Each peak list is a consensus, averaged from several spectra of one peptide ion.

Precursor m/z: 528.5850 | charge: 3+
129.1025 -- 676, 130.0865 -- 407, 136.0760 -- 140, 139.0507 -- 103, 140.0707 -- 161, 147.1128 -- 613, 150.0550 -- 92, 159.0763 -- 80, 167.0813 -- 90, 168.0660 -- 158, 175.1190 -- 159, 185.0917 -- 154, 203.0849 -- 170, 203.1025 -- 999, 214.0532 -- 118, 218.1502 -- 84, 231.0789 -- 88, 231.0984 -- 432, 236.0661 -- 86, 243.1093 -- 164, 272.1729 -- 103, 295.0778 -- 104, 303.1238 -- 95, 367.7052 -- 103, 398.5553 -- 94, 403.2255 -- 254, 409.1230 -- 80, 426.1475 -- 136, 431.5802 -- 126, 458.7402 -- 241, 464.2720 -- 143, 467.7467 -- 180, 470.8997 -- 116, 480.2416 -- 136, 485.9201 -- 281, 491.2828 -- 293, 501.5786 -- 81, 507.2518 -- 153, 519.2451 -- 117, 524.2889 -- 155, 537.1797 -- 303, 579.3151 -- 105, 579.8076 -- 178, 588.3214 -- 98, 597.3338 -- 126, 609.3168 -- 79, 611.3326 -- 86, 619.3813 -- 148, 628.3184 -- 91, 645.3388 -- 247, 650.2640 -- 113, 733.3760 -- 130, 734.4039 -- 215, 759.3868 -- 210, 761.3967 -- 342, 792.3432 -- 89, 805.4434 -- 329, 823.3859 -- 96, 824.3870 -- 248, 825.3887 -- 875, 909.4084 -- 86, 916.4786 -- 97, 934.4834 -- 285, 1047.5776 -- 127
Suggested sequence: M[+15.9949]M[+15.9949]NQIEADKSGTVK
Confidence in the match: almost certain, 99%
PTMs: oxidation on M1 and oxidation on M2
Elemental formula: C63H110N18O25S2
Intensity explained: 44%
Source protein: Biotin carboxyl carrier protein of acetyl-CoA carboxylase (accB, P0ABD8)
Species: Escherichia coli
Residues whose order the peaks leave open: S10-V13
Peak assignments: 147.1128 y1+, 491.2828 y5+, 619.3813 y6+, 734.4039 y7+, 367.7052 y7++, 805.4434 y8+, 403.2255 y8++, 934.4834 y9+, 467.7467 y9++, 1047.5776 y10+, 524.2889 y10++, 588.3214 y11++, 645.3388 y12++, 295.0778 b2+, 409.1230 b3+, 537.1797 b4+, 650.2640 b5+, 129.1025 y1-H2O+, 130.0865 y1-NH3+, 916.4786 y9-H2O+, 458.7402 y9-H2O++, 579.3151 y11-H2O++, 579.8076 y11-NH3++, 231.0789 b2-CH4SO+, 507.2518 precursor-CH4SO+++

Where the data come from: Source organism: Escherichia coli. For these spectra the fragmentation method was HCD.